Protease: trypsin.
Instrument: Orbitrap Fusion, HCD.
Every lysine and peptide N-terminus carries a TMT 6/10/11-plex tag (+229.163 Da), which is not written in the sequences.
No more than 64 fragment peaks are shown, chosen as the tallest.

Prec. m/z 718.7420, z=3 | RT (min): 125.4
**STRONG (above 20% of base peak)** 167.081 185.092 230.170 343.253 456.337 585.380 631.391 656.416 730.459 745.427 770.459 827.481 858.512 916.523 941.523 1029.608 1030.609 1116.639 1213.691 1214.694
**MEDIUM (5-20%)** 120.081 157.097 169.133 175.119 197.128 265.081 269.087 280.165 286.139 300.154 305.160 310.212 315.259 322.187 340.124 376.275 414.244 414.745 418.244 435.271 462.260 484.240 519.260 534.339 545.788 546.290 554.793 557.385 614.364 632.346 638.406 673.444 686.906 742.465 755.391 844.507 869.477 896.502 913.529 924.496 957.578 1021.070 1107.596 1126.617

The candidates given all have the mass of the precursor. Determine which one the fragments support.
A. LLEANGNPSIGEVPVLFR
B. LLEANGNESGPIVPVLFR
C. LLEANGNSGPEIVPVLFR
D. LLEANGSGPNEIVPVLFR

Candidate A. b and y ions that find a matching peak: 17 for A, 14 for B, 14 for C and 12 for D.

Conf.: very high, 99%
Fragment ions:
m/z 175.119: y1
m/z 322.187: y2
m/z 435.271: y3
m/z 534.339: y4
m/z 631.391: y5
m/z 730.459: y6
m/z 916.523: y8
m/z 1029.608: y9
m/z 1116.639: y10
m/z 1213.691: y11
m/z 343.253: b1
m/z 456.337: b2
m/z 585.380: b3
m/z 656.416: b4
m/z 770.459: b5
m/z 827.481: b6
m/z 941.523: b7
m/z 305.160: y2-NH3
m/z 418.244: y3-NH3
m/z 614.364: y5-NH3
m/z 638.406: b4-H2O
m/z 924.496: b7-NH3
m/z 1107.596: b9-H2O
m/z 315.259: a1
m/z 557.385: a3
m/z 742.465: a5
m/z 913.529: a7
m/z 157.097: internal-PS-CO
m/z 167.081: internal-PS-H2O
m/z 169.133: internal-VP-CO
m/z 185.092: internal-PS
m/z 197.128: internal-VP
m/z 286.139: internal-GEV
m/z 300.154: internal-IGE
m/z 310.212: internal-PVL
m/z 484.240: internal-PSIGE
m/z 120.081: F immonium
m/z 230.170: whole tag
m/z 1030.609: y9 isotope
m/z 1214.694: y11 isotope